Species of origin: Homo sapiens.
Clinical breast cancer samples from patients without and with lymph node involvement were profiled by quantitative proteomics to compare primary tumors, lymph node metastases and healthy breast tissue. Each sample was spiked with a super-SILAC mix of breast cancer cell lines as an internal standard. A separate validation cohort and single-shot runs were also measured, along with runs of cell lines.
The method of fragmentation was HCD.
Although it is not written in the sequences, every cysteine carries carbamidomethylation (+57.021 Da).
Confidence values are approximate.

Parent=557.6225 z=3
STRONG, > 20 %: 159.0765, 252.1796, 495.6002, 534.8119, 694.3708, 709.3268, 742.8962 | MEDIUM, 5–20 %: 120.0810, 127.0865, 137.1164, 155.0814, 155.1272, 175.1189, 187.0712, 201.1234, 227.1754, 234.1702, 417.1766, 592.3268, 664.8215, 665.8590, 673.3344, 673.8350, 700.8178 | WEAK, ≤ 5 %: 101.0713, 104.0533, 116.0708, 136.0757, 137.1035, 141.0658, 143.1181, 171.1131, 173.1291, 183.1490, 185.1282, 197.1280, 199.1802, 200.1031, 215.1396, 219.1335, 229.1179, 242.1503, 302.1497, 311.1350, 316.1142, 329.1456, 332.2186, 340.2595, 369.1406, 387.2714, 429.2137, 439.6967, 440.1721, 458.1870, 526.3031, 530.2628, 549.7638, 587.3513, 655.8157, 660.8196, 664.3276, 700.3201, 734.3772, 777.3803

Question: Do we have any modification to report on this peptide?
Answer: None to report.

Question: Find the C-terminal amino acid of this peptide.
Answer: The residue is arginine (R).

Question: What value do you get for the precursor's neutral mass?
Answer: It is 1669.846 Da, since (m/z − 1.00728) × 3 gives that value.

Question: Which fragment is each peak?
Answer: [(175.12, "y1 +R"), (387.27, "y3 +VL"), (587.35, "y5 +AE"), (534.81, "y9++"), (592.33, "y10++ +D"), (665.86, "y11++ +F"), (694.37, "y12++ +G"), (742.90, "y13++ +P"), (495.60, "y13+++"), (187.07, "b2 +DA"), (526.30, "y9-NH3++"), (734.38, "y13-NH3++"), (159.08, "a2"), (127.09, "internal PG-CO"), (155.08, "internal PG"), (201.12, "internal EV-CO"), (229.12, "internal EV"), (302.15, "internal PGF"), (316.11, "internal DAE"), (417.18, "internal PGFD"), (120.08, "F immonium")]

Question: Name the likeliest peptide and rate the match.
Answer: DAPGFDPLRDAEVLR, 0.99